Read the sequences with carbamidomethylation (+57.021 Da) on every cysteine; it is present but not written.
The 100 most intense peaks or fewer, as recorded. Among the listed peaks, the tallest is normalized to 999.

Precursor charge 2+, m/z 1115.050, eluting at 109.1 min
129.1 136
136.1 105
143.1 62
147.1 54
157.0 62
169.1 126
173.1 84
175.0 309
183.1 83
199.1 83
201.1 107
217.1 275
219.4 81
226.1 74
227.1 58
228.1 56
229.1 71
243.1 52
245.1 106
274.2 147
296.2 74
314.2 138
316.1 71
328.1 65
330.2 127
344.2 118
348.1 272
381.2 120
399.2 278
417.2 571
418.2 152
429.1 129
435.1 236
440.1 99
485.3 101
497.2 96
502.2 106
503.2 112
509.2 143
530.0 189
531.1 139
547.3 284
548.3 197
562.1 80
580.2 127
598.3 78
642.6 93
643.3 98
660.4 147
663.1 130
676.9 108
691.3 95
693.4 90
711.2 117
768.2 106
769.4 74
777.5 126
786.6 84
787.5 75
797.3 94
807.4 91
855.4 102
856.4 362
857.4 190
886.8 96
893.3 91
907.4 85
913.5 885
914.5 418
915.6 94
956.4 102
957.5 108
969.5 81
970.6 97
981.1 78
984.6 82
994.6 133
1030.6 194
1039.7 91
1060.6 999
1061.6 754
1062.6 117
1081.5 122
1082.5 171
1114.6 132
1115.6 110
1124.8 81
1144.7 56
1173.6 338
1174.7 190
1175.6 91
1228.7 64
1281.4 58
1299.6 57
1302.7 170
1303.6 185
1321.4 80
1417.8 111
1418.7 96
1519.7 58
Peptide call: TDMSIYTDEIFGPVLCIVR [high]
Mods: only the fixed ones
Elemental formula: C99H157N23O31S2
Monoisotopic mass: 2228.0857 Da
Backbone bonds with an ion: 14 of 18
Protein's organism: Mycolicibacterium smegmatis
Precursor neutral mass: 2228.085 Da
Marked peaks:
Y immonium	136.1
y1-18	157.0
y1	175.0
b2-18	199.1
b2	217.1
y2	274.2
b3	348.1
b4-18	417.2
b4-18 M+1	418.2
b4	435.1
y4	547.3
y5	660.4
b6	711.2
y7	856.4
y7 M+1	857.4
y8	913.5
y8 M+1	914.5
y9	1060.6
y9 M+1	1061.6
y10	1173.6
y10 M+1	1174.7
b11-17	1299.6
y11	1302.7
y12	1417.8
y12 M+1	1418.7

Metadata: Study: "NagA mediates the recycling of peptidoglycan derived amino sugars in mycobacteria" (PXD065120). The sample was taken from Mycolicibacterium smegmatis. Cells grown in 7H9 to OD600 0.8, lysed by lysozyme, bead-beating and sonication; proteins run briefly on SDS-PAGE, in-gel trypsin digestion; nanoLC on Orbitrap Fusion, HCD, label-free. The sample: material: whole cells; medium: Middlebrook 7H9; time: mid-exponential phase (OD600 0.8); genotype: nagA deletion mutant. Peptides were produced with trypsin as the protease. Analysis was carried out on Orbitrap Fusion. The fragment scans are low resolution (about ±0.5 m/z).